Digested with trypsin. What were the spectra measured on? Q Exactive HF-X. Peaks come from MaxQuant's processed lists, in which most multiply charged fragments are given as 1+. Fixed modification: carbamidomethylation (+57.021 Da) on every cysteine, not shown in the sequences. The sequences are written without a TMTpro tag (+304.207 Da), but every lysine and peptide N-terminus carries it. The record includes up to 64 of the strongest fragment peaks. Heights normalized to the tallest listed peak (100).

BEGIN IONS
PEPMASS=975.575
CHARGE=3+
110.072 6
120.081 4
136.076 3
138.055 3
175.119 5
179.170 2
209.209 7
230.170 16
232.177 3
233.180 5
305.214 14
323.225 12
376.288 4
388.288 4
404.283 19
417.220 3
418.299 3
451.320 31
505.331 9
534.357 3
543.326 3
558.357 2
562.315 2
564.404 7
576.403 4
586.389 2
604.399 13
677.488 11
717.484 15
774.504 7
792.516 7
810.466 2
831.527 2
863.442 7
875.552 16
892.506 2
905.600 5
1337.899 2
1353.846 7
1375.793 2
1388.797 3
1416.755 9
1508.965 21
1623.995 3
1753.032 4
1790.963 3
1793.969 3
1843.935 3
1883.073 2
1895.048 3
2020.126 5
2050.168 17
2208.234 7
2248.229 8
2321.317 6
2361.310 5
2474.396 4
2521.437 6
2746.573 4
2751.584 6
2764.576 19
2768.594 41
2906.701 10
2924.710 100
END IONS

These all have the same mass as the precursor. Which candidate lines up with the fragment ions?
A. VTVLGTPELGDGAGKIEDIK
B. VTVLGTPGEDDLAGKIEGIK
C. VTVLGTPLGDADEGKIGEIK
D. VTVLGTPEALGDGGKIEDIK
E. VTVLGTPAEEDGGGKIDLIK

E, namely VTVLGTPAEEDGGGKIDLIK.

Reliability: 99%
Ion assignments: 451.32 [y1], 564.40 [y2], 677.49 [y3], 792.52 [y4], 905.60 [y5], 1337.90 [y6], 1508.97 [y9], 1624.00 [y10], 1753.03 [y11], 2050.17 [y14], 2208.23 [y16], 2321.32 [y17], 2521.44 [y19], 404.28 [b1], 505.33 [b2], 604.40 [b3], 717.48 [b4], 774.50 [b5], 875.55 [b6], 1416.76 [b11], 2020.13 [b15], 2248.23 [b17], 2361.31 [b18], 2474.40 [b19], 586.39 [b3-H2O], 376.29 [a1], 576.40 [a3], 2924.71 [precursor], 305.21 [cleaved tag]